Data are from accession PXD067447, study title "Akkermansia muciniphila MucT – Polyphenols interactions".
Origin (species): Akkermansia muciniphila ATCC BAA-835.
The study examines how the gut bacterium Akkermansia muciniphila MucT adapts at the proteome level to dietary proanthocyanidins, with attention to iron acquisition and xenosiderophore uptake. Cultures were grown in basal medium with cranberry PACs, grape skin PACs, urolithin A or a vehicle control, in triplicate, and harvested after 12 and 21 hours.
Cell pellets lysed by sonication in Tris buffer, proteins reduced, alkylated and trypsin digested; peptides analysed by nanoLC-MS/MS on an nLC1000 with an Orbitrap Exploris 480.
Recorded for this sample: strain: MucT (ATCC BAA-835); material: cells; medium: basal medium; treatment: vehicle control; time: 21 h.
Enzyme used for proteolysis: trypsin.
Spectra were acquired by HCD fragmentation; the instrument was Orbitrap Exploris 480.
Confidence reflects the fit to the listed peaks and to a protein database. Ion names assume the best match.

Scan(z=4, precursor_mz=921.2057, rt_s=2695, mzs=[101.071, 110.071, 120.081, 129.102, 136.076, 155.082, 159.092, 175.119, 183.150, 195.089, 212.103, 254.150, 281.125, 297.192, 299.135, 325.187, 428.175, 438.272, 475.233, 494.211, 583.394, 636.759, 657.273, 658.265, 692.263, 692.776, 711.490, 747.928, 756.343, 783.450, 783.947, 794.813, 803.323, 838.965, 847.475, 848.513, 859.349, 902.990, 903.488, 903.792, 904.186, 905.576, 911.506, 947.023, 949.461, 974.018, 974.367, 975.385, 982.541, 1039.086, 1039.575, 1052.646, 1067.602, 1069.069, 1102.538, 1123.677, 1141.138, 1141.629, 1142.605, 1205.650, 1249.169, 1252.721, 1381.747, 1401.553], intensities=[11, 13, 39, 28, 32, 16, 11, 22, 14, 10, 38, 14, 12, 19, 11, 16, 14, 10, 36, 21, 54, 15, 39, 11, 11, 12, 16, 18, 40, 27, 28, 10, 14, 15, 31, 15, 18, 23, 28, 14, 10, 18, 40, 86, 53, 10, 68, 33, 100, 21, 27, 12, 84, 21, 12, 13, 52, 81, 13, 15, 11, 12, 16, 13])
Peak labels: 101.071 (Q immonium), 110.071 (H immonium), 120.081 (F immonium), 136.076 (Y immonium), 175.119 (y1), 195.089 (b2), 212.103 (internal PN), 281.125 (internal PNS-H2O), 299.135 (internal PNS), 494.211 (b6), 583.394 (y5), 636.759 (b13^2+), 657.273 (b7), 692.776 (b14-NH3^2+), 711.490 (y6), 747.928 (y13^2+), 756.343 (b8), 783.450 (y14^2+), 783.947 (y14^2+ 13C), 794.813 (b16-NH3^2+), 803.323 (b16^2+), 838.965 (y15-NH3^2+), 847.475 (y15^2+), 859.349 (b9), 902.990 (y16-NH3^2+), 903.488 (y25^3+), 905.576 (y8), 911.506 (y16^2+), 947.023 (y17^2+), 974.018 (y18-NH3^2+), 982.541 (y18^2+), 1039.086 (y19^2+), 1052.646 (y9), 1067.602 (y20^2+), 1123.677 (y10), 1141.138 (y21^2+), 1141.629 (y21^2+ 13C), 1205.650 (y22^2+), 1249.169 (y23^2+), 1252.721 (y11), 1381.747 (y12), 1401.553 (b14)
Ranked matches: {"GHGGNAYVCDPNSEFGLAAQQALEEAFGHKPVLVR": "99%"}
Formula: C162H245N47O50S
Precursor error: +3.9 ppm
Bond coverage: 25 of 34
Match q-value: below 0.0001
Protein match: Peptidase M20 (Amuc_1759, B2UMM1)
Organism: Akkermansia muciniphila